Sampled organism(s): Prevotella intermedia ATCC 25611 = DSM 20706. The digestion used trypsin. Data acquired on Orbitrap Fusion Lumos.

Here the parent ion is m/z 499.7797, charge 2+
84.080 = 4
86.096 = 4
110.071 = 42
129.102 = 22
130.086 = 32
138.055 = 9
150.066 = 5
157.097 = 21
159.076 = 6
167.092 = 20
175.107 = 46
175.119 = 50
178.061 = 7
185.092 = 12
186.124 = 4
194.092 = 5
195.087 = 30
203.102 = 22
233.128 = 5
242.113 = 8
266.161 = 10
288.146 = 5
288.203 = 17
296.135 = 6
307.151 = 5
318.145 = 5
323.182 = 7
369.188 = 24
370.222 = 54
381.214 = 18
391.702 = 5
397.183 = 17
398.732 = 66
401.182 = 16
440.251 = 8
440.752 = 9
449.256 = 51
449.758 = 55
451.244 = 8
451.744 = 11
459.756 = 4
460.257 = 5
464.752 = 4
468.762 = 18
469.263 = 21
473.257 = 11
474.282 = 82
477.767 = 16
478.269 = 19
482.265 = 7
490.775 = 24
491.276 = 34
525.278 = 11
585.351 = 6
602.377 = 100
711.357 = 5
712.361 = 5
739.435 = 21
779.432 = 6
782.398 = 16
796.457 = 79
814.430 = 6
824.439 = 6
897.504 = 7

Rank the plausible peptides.
TTGHKWLR
Chance of being right: 99%

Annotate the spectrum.
y1 +R 175.119
y2 +L 288.203
y3 +W 474.282
y4 +K 602.377
y5 +H 739.435
y5++ 370.222
y6 +G 796.457
y6++ 398.732
y7 +T 897.504
y7++ 449.256
b2 +TT 203.102
b4 +GH 397.183
b5 +K 525.278
b6 +W 711.357
b7 +L 824.439
y4-NH3 585.351
y6-NH3 779.432
y7-H2O++ 440.251
b2-H2O 185.092
b3-H2O 242.113
a2 175.107
a4 369.188
prec-H2O++ 490.775
int(TG) 159.076
int(GH-CO) 167.092
int(GH) 195.087
int(HK) 266.161
int(TGH) 296.135
int(GHK) 323.182
immonium K-NH3 84.080
immonium L/I 86.096
immonium H 110.071
y7++ 13C 449.758

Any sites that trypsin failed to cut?
1 skipped, after K5.

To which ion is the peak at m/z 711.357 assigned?
Ion b6 is the peak at m/z 711.357: the first 6 residues (TTGHKW), charge 1+.

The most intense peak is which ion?
m/z 602.377 is y4: the last 4 residues (KWLR), charge 1+.